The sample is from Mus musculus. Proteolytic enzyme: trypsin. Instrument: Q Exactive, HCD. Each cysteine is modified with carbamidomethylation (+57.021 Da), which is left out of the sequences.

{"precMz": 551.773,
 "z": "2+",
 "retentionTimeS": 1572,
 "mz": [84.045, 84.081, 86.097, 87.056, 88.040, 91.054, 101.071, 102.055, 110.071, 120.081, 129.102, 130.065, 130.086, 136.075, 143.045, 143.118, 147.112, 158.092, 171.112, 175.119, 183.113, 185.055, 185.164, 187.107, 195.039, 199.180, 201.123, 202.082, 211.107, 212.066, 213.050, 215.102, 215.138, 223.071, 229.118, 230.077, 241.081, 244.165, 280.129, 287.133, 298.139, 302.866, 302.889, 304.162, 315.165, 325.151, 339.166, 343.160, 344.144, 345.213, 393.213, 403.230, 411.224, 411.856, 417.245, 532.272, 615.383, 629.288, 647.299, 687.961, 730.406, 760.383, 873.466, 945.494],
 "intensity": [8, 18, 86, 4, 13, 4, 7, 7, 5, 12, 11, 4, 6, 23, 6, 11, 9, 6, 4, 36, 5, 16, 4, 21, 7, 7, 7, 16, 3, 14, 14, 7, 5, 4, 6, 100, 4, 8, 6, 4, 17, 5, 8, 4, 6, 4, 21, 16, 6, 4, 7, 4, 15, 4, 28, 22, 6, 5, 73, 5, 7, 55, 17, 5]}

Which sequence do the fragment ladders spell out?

A neutral mass of 1101.531 Da follows from the precursor at m/z 551.773 with charge 2+.

y series, read from the C-terminus, starting from water plus a proton (19.018):
y1 175.119: +156.101 = R
y2 304.162: +129.043 = tentatively E
y3 417.245: +113.083 = L/I
y4 532.272: +115.027 = D
y5 647.299: +115.027 = D
y6 760.383: +113.084 = L/I
y7 873.466: +113.083 = L/I
The last y ion falls 229.07 short of MH+, which corresponds to a gap, perhaps D + N

Reading from the N-terminal end, the b series starts at a proton (1.007):
b2 230.077: +229.070 = a gap, perhaps D + N
b3 343.160: +113.083 = L/I

These singly charged ions give only part of the sequence: (229.070 Da)LLDDL(129.043 Da)R. I and L are not distinguished.

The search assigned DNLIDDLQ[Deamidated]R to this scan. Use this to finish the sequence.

229.070 = DN (calculated 229.070)
129.043 = Q[Deamidated] (calculated 129.043)
The whole peptide comes to 1101.530 Da, against 1101.531 measured.

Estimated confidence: near certain
What each peak is:
86.10	immonium L/I
87.06	immonium N
88.04	a1+
158.09	y1-NH3+
175.12	y1+
201.12	internal-ID-CO
202.08	a2+
212.07	b2-H2O+
213.05	b2-NH3+
229.12	internal-ID
230.08	b2+
287.13	y2-NH3+
304.16	y2+
315.17	a3+
325.15	b3-H2O+
343.16	b3+
344.14	internal-IDD
417.25	y3+
532.27	y4+
629.29	y5-H2O+
647.30	y5+
760.38	y6+
873.47	y7+